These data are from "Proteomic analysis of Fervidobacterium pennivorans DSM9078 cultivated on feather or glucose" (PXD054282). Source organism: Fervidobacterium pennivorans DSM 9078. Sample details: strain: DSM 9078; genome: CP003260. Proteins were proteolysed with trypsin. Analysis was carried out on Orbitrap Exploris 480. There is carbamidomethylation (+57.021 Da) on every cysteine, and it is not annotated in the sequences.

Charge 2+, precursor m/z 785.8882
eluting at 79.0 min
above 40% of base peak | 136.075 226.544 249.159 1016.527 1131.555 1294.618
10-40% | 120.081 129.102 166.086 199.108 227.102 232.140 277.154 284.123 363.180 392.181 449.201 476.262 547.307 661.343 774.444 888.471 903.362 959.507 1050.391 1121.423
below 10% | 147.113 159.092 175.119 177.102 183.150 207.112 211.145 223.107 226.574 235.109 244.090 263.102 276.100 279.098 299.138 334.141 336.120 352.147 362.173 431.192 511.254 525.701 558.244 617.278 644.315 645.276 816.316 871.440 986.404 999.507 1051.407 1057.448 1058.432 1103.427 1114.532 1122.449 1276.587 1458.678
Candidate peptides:
  LYYDGANLNAIMGR [0.99]
Mods: none
Molecular formula: C69H107N19O21S
Matched intensity: 55%
Protein's organism: Fervidobacterium pennivorans
Observed mass: 1569.762 Da
Peptide ends: one end was not made by the enzyme
Order taken from the database: L1-Y2, N7-L8
Interpreted peaks:
m/z 136.08: immonium Y
m/z 175.12: y1
m/z 232.14: y2
m/z 244.09: int DGA
m/z 249.16: a2
m/z 277.15: b2
m/z 279.10: int YD
m/z 336.12: int YDG
m/z 363.18: y3
m/z 476.26: y4
m/z 547.31: y5
m/z 644.32: y6-NH3
m/z 661.34: y6
m/z 871.44: y8-NH3
m/z 888.47: y8
m/z 959.51: y9
m/z 999.51: y10-NH3
m/z 1016.53: y10
m/z 1114.53: y11-NH3
m/z 1131.56: y11
m/z 1294.62: y12